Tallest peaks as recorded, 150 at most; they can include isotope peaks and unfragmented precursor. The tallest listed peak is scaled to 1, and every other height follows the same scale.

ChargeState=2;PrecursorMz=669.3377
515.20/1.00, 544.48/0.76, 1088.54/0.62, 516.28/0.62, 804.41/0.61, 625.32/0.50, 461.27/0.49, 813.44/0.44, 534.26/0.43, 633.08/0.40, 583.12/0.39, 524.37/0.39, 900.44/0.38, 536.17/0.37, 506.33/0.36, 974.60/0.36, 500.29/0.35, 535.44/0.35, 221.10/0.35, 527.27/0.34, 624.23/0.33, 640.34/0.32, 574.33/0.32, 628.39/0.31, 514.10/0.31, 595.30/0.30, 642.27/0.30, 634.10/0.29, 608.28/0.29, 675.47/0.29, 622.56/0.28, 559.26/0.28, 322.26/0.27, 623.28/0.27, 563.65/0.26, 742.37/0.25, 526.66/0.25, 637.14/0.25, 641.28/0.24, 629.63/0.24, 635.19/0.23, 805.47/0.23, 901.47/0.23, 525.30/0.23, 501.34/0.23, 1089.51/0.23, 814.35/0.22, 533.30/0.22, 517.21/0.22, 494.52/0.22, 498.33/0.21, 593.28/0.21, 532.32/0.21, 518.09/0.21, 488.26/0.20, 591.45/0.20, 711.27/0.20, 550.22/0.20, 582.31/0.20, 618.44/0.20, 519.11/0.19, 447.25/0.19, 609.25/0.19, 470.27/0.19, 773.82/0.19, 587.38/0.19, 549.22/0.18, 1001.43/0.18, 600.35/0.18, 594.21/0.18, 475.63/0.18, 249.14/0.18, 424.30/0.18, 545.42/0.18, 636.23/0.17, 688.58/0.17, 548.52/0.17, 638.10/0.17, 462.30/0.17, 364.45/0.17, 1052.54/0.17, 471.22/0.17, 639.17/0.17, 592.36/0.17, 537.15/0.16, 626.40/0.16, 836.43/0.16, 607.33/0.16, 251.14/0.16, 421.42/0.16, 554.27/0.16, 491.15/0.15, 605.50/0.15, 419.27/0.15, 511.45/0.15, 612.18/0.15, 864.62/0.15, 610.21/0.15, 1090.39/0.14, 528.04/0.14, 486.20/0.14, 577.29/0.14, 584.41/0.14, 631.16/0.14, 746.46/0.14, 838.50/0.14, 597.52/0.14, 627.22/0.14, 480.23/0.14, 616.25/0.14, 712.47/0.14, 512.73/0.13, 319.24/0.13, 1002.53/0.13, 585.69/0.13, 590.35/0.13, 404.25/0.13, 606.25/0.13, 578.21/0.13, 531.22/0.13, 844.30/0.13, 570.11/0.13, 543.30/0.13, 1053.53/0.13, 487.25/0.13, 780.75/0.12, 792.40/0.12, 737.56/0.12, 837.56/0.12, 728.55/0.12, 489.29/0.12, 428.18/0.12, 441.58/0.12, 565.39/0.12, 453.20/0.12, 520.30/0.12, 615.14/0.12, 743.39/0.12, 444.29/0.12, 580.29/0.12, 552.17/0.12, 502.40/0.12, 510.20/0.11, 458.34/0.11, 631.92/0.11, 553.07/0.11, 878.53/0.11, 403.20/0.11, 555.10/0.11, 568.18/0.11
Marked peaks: {"544.48": "y10 2+", "804.41": "y7", "461.27": "y4", "534.26": "b5", "506.33": "a5", "974.60": "y9", "574.33": "y5", "675.47": "y6", "805.47": "y7 M+1", "462.30": "y4 M+1", "251.14": "b2", "404.25": "y3", "403.20": "b4-H2O"}
Top hit: SYLGIETLGNDR
Confidence: 99%
Calculated monoisotopic mass: 1336.6623 Da; Share of listed intensity explained: 14%; Cleavages seen: 7 of 11; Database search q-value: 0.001; Protein: Thermostable carboxypeptidase 1 (TCDM_03978, V5BMG6); Residues: 277-288; Order taken from the database: S1-Y2, G4-I5, N10-R12

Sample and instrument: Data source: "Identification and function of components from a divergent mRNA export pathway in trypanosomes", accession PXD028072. The specimen is from Trypanosoma cruzi Dm28c. Sample conditions: strain: Dm28c; genotype: wild type. Protease used: trypsin. The instrument used was LTQ Orbitrap XL ETD. Fragment masses are of low resolution, good to about 0.5 m/z.